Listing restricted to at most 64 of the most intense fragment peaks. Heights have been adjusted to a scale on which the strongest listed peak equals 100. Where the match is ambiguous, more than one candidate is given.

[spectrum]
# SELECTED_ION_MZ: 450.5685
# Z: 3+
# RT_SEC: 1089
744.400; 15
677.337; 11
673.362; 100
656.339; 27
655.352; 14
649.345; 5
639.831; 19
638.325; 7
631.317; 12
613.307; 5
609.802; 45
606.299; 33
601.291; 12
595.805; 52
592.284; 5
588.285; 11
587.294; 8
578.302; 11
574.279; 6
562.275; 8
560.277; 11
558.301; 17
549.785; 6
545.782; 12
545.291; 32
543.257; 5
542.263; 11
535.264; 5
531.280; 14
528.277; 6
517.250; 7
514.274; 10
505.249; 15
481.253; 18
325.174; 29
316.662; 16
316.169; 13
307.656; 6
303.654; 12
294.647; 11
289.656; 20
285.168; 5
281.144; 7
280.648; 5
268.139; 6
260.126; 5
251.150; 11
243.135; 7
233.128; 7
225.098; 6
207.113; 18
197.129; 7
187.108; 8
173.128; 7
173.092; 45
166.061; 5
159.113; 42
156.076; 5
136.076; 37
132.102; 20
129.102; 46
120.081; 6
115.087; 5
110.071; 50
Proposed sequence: AYRNTAQRQEI
Conf.: 99%
Molecular formula: C56H92N20O19 | Calculated monoisotopic mass: 1348.6848 Da | Mass error: -0.8 ppm | Share of listed intensity explained: 52% | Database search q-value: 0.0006 | Protein: Annexin A4 (ANXA4, P09525) | Position in protein: 42-52 | Organism: Homo sapiens | Measured neutral mass: 1348.684 Da
Peak assignments: 132.102 is y1, 136.076 is immonium Y, 173.092 is int TA, 207.113 is a2, 243.135 is y2-H2O, 285.168 is int QR, 294.647 is b5-H2O(2+), 303.654 is b5(2+), 481.253 is b8(2+), 505.249 is b4, 528.277 is y4-NH3, 535.264 is int YRNT, 549.785 is y9-NH3(2+), 558.301 is y9(2+), 578.302 is a5, 588.285 is b5-H2O, 601.291 is b10-NH3(2+), 606.299 is b5, 609.802 is b10(2+), 631.317 is y10-NH3(2+), 639.831 is y10(2+), 649.345 is a6, 655.352 is y5-H2O, 656.339 is y5-NH3, 673.362 is y5, 677.337 is b6, 744.400 is y6

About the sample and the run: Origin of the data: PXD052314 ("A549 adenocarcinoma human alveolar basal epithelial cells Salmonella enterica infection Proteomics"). The study covers Escherichia coli and Homo sapiens. Sample conditions: strain: A549; material: cells. The samples were not digested with a protease. Acquisition: HCD on Orbitrap Exploris 480.